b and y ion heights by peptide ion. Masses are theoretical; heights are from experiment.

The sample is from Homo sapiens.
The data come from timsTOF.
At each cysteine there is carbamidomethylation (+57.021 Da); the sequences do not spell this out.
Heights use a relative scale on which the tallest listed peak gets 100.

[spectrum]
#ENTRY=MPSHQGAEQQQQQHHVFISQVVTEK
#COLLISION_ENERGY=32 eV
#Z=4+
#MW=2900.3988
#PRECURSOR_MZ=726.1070
m/z=276.155 | I=43 | ion=y2
m/z=377.203 | I=66 | ion=y3
m/z=419.679 | I=63 | ion=b8++
m/z=476.271 | I=37 | ion=y4
m/z=483.709 | I=40 | ion=b9++
m/z=547.738 | I=100 | ion=b10++
m/z=575.329 | I=24 | ion=y10++
m/z=575.340 | I=34 | ion=y5
m/z=581.250 | I=25 | ion=b5
m/z=611.767 | I=69 | ion=b11++
m/z=643.859 | I=86 | ion=y11++
m/z=675.796 | I=37 | ion=b12++
m/z=703.398 | I=51 | ion=y6
m/z=709.309 | I=23 | ion=b7
m/z=712.388 | I=16 | ion=y12++
m/z=776.418 | I=75 | ion=y13++
m/z=790.430 | I=65 | ion=y7
m/z=808.355 | I=38 | ion=b14++
m/z=838.351 | I=20 | ion=b8
m/z=903.515 | I=23 | ion=y8
m/z=904.476 | I=34 | ion=y15++
m/z=926.419 | I=92 | ion=b16++
m/z=966.410 | I=62 | ion=b9
m/z=968.505 | I=37 | ion=y16++
m/z=1032.535 | I=30 | ion=y17++
m/z=1050.583 | I=24 | ion=y9
m/z=1094.468 | I=24 | ion=b10

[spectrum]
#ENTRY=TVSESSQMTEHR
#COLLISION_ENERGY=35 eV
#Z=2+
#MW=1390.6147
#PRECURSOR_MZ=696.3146
m/z=312.178 | I=37 | ion=y2
m/z=417.198 | I=100 | ion=b4
m/z=441.220 | I=90 | ion=y3
m/z=504.230 | I=70 | ion=b5
m/z=542.268 | I=64 | ion=y4
m/z=673.309 | I=59 | ion=y5
m/z=801.367 | I=57 | ion=y6
m/z=888.399 | I=42 | ion=y7
m/z=975.431 | I=70 | ion=y8
m/z=1191.506 | I=64 | ion=y10

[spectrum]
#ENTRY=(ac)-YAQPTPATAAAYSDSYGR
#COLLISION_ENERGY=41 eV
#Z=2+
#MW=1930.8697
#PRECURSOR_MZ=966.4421
m/z=684.295 | I=59 | ion=y6
m/z=700.330 | I=100 | ion=b6
m/z=847.358 | I=64 | ion=y7
m/z=943.452 | I=83 | ion=b9
m/z=1085.526 | I=100 | ion=b11

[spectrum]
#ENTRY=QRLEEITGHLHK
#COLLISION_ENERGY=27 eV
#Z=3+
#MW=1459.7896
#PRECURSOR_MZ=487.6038
m/z=284.172 | I=22 | ion=y2
m/z=403.238 | I=42 | ion=y7++
m/z=435.738 | I=37 | ion=b7++
m/z=527.294 | I=20 | ion=b4
m/z=532.280 | I=26 | ion=y9++
m/z=532.778 | I=100 | ion=b9++
m/z=591.336 | I=25 | ion=y5
m/z=656.336 | I=10 | ion=b5
m/z=657.849 | I=57 | ion=b11++
m/z=666.873 | I=22 | ion=y11++
m/z=692.384 | I=32 | ion=y6
m/z=769.420 | I=26 | ion=b6
m/z=805.468 | I=26 | ion=y7
m/z=1177.632 | I=10 | ion=b10

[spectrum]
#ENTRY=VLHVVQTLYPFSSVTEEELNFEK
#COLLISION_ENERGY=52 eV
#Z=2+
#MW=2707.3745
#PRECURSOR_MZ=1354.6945
m/z=449.287 | I=76 | ion=b4
m/z=676.414 | I=46 | ion=b6
m/z=890.546 | I=59 | ion=b8
m/z=1053.609 | I=38 | ion=b9
m/z=1655.780 | I=100 | ion=y14

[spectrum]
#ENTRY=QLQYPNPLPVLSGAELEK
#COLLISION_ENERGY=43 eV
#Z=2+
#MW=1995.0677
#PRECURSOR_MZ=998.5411
m/z=370.208 | I=63 | ion=b3
m/z=533.272 | I=100 | ion=b4
m/z=589.319 | I=58 | ion=y5
m/z=630.325 | I=40 | ion=b5
m/z=733.373 | I=40 | ion=y7
m/z=744.367 | I=68 | ion=b6
m/z=846.457 | I=45 | ion=y8
m/z=945.525 | I=17 | ion=y9
m/z=954.504 | I=35 | ion=b8
m/z=1042.578 | I=25 | ion=y10
m/z=1150.625 | I=32 | ion=b10
m/z=1252.715 | I=22 | ion=y12
m/z=1366.758 | I=30 | ion=y13
m/z=1463.810 | I=37 | ion=y14
m/z=1478.800 | I=22 | ion=b14
m/z=1626.874 | I=31 | ion=y15